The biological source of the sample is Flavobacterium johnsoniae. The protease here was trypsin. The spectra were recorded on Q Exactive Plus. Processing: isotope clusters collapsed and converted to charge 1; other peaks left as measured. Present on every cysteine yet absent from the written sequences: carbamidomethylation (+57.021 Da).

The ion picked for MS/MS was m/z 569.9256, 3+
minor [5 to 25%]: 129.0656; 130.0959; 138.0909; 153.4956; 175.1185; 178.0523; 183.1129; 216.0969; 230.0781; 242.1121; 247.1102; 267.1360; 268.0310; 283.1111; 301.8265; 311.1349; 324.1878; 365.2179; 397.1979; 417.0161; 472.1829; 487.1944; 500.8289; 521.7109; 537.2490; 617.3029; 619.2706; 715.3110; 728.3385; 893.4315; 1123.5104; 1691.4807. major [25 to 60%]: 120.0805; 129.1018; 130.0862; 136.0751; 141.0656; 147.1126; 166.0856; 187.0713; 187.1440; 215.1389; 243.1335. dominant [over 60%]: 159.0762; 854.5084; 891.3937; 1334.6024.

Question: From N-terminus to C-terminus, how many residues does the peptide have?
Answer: 15 residues in total.

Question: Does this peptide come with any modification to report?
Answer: No, none.

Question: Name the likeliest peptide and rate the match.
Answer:
- GTTNPNDDIYHDAFK, 99%

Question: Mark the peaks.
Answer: 147.11 y1, 365.22 y3, 183.11 y3++, 617.30 y5, 1123.51 y9, 619.27 y10++, 1334.60 y11, 159.08 b2, 129.10 y1-H2O, 130.09 y1-NH3, 141.07 b2-H2O, 242.11 b3-H2O, 487.19 internal YHDA, 120.08 imm F, 136.08 imm Y

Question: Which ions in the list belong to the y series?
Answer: y1, y3, y5, y9, y10 and y11.

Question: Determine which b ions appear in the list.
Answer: b2.

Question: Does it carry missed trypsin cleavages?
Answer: Count: 0.

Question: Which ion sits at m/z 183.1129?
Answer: m/z 183.1129 is labelled y3++, which refers to the last 3 residues (AFK), charge 2+.